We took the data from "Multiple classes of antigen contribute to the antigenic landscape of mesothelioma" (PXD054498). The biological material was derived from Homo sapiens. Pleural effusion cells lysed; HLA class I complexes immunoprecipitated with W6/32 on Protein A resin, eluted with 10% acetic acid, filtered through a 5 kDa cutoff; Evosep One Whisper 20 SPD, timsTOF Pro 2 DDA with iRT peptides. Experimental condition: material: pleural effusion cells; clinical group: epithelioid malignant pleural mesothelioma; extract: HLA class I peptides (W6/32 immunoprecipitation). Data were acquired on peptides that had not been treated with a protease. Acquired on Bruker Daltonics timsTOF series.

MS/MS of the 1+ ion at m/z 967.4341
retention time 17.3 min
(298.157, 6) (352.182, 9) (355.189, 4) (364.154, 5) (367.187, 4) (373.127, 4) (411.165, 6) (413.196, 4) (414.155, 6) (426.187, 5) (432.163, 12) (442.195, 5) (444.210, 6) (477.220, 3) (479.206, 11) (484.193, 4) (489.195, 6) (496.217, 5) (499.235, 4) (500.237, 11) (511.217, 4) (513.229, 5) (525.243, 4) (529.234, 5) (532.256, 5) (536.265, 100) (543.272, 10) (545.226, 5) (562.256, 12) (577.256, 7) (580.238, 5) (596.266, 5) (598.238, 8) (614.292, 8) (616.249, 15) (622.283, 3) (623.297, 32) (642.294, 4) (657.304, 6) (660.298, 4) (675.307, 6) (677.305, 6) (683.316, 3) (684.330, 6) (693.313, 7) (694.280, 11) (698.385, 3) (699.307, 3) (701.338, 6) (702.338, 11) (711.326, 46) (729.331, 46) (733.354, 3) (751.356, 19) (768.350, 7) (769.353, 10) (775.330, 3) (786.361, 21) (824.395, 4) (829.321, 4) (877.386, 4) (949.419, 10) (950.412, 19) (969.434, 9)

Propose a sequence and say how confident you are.
SEQSPSIGY (almost certain)

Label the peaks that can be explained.
352.182 = y3, 536.265 = y5, 623.297 = y6, 751.356 = y7, 432.163 = b4, 616.249 = b6, 729.331 = b7, 786.361 = b8, 414.155 = b4-H2O, 598.238 = b6-H2O, 711.326 = b7-H2O, 768.350 = b8-H2O, 701.338 = a7, 949.419 = precursor-H2O, 950.412 = precursor-NH3, 355.189 = int(PSIG), 442.195 = int(EQSP)

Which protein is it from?
Endoribonuclease Dicer (DICER1, Q9UPY3), residues 1277 to 1285.

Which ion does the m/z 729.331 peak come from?
Peak at m/z 729.331, assigned b7: the first 7 residues (SEQSPSI), charge 1+.

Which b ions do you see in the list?
b4, b6, b7 and b8.